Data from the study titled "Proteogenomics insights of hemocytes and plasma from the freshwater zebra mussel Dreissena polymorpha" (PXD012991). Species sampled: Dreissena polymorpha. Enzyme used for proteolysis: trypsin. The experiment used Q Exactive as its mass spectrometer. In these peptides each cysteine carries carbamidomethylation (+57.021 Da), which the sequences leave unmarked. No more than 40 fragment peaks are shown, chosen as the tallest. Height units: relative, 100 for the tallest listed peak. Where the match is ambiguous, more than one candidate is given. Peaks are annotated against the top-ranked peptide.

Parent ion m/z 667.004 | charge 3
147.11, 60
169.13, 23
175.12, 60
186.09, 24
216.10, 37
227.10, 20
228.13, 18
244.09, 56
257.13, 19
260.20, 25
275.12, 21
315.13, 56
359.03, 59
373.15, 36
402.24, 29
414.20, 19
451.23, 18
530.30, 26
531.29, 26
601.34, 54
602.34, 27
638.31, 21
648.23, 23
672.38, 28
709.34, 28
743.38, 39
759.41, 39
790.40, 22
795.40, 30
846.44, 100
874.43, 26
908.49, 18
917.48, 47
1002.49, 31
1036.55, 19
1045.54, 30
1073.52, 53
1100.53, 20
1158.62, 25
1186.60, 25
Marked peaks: 175.12 y_1, 186.09 int(QG), 216.10 a_2, 228.13 int(VQ), 244.09 b_2, 257.13 int(QQ), 315.13 b_3, 402.24 y_4, 414.20 b_4, 530.30 y_5, 601.34 y_6, 672.38 y_7, 759.41 y_8, 846.44 y_9, 917.48 y_10
Suggested sequence: NEAVQQGVANAASSAAQGAVR
Posterior probability: 99%
Alternative assignments: n/a
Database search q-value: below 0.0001 | Species: Dreissena polymorpha | Stretches of unproven order: N1-E2, Q5-A11, G18-V20
Probable second peptide in the scan: LRMEVNMQALK (2+, m/z 666.86): 147.11 y_1, 260.20 y_2, 743.38 b_6, 874.43 b_7, 1002.49 b_8, 1073.52 b_9, 1186.60 b_10